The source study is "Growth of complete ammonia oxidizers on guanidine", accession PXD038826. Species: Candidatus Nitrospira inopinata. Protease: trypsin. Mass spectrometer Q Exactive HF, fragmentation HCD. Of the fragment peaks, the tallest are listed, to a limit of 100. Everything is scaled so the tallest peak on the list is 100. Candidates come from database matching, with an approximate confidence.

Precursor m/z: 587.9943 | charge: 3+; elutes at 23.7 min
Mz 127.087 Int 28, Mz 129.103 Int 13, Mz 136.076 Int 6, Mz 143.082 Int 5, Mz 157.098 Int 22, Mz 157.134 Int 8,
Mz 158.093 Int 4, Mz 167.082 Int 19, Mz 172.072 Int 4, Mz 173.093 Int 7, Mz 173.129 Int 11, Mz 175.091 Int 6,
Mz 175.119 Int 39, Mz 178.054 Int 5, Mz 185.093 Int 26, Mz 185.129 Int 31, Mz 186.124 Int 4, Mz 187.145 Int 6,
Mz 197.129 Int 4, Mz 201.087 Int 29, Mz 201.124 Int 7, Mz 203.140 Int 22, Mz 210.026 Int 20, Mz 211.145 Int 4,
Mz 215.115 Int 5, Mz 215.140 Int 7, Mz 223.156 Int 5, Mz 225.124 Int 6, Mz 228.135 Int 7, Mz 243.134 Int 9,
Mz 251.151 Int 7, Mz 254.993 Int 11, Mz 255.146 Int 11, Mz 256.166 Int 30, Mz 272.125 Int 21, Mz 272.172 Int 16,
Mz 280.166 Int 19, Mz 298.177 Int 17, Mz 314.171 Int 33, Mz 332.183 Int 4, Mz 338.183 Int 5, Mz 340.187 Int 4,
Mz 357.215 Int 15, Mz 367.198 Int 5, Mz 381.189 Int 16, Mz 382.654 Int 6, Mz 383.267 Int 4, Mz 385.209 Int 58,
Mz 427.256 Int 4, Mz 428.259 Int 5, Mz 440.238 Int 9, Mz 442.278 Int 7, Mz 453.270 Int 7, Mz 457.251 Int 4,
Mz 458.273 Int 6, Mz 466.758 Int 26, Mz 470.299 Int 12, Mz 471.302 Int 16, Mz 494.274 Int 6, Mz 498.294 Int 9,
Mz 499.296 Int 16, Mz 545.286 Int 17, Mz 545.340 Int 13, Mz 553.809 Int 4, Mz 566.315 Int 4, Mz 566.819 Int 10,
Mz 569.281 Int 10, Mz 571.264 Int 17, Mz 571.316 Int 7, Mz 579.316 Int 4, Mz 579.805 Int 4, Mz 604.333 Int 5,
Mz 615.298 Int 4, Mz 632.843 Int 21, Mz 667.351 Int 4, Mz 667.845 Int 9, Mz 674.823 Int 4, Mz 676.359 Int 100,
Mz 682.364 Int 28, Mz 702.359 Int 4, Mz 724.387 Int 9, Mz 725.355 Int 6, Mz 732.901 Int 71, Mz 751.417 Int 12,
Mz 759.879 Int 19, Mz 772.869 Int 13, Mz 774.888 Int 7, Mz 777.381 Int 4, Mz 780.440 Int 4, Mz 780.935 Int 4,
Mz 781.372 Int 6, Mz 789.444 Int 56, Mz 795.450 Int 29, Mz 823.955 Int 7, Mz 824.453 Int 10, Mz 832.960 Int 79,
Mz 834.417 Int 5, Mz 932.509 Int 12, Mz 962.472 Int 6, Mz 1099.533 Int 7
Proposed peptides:
* PSLLSGTLHEREVAPR | 99%
Mods: none
Theoretical neutral mass: 1760.9533 Da
Precursor mass error: +4.4 ppm
Intensity explained: 45%
Backbone bonds with an ion: 11 of 15
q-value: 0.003
From protein: Nitroreductase (NITINOP_0163, A0A0S4KL71)
Protein's organism: Candidatus Nitrospira
Observed mass: 1760.961 Da
Termini: one end was not made by the enzyme
Order not shown by the fragments: L8-R11, V13-A14
Ion assignments: 157.10 a2 | 158.09 y1-NH3 | 167.08 b2-H2O | 173.13 SL-CO internal | 175.12 y1 | 185.09 b2 | 187.15 TL-CO internal | 197.13 TL-H2O internal | 201.12 SL internal | 215.14 TL internal | 223.16 LH-CO internal | 251.15 LH internal | 255.15 y2-NH3 | 272.17 y2 | 280.17 b3-H2O | 298.18 b3 | 442.28 y4 | 470.30 a5 | 498.29 b5 | 553.81 y9(2+) | 571.32 y5 | 604.33 y10(2+) | 632.84 y11(2+) | 667.35 y12-H2O(2+) | 667.85 y12-NH3(2+) | 676.36 y12(2+) | 724.39 y13-NH3(2+) | 732.90 y13(2+) | 780.44 y14-H2O(2+) | 780.94 y14-NH3(2+) | 789.44 y14(2+) | 823.96 y15-H2O(2+) | 824.45 y15-NH3(2+) | 832.96 y15(2+)